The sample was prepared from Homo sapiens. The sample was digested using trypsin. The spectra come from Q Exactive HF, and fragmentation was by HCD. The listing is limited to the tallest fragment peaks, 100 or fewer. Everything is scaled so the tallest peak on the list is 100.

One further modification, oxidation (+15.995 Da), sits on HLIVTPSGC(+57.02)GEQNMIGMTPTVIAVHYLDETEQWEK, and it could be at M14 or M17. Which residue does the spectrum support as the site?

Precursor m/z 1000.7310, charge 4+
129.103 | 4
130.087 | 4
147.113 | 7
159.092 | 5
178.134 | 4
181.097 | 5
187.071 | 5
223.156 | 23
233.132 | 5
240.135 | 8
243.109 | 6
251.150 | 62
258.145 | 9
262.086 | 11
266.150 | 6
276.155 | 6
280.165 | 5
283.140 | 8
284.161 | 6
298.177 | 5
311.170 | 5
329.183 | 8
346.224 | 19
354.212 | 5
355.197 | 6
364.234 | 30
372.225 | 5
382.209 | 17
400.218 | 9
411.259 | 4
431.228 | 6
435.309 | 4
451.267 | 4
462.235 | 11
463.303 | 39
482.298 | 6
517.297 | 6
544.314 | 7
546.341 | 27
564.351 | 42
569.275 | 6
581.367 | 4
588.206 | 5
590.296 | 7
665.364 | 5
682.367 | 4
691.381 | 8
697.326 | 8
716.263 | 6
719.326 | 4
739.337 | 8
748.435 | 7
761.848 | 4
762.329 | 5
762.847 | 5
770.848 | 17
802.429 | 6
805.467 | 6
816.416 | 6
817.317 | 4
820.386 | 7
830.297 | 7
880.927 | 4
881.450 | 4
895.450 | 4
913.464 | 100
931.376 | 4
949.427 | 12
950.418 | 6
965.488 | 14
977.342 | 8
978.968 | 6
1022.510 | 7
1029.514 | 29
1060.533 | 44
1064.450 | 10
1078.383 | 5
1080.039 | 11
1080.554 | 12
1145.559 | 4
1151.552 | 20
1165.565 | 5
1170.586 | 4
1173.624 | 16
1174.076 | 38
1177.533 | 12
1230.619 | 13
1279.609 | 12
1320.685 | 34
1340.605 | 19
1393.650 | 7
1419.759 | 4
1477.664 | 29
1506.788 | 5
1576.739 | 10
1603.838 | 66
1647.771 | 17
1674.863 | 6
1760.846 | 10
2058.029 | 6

On the basis of b14²⁺ at 770.848, y20²⁺ at 1174.076 and y21²⁺ at 1230.619, the site that fits is M14, not M17. M14 is the site: HLIVTPSGC(+57.02)GEQNM(+15.99)IGMTPTVIAVHYLDETEQWEK.

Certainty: firm, 99%
Assigned peaks: b2 at 251.150 | b5 at 564.351 | b4 at 463.303 | y20²⁺ at 1174.076 | b3 at 364.234 | y17²⁺ at 1029.514 | y11 at 1477.664 | b5-H2O at 546.341 | a2 at 223.156 | b11 at 1151.552 | b3-H2O at 346.224 | y10 at 1340.605 | y13 at 1647.771 | b14²⁺ at 770.848 | b9 at 965.488 | y21²⁺ at 1230.619 | b12 at 1279.609 | y9 at 1177.533 | y7 at 949.427 | NM(+15.99) internal at 262.086 | y18²⁺ at 1080.039 | y3 at 462.235 | y12 at 1576.739 | y8 at 1064.450 | y14 at 1760.846 | y2-H2O at 258.145 | b13²⁺ at 697.326 | y11²⁺ at 739.337 | y6 at 820.386 | b7 at 748.435 | b10 at 1022.510 | y4 at 590.296 | b13 at 1393.650 | y1 at 147.113 | QN internal at 243.109 | b8 at 805.467 | y2 at 276.155 | y17 at 2058.029 | PTVIA internal at 482.298 | y20-NH3²⁺ at 1165.565 | VTP internal at 298.177 | GE internal at 187.071 | PSGC(+57.02)GE internal at 588.206 | VTP-H2O internal at 280.165 | imm(W) at 159.092 | b14-NH3²⁺ at 762.329 | IVTP internal at 411.259 | a4 at 435.309 | y19²⁺ at 1145.559 | b14-H2O²⁺ at 761.848 | PTVIAV internal at 581.367 | y14²⁺ at 880.927 | y1-H2O at 129.103 | y1-NH3 at 130.087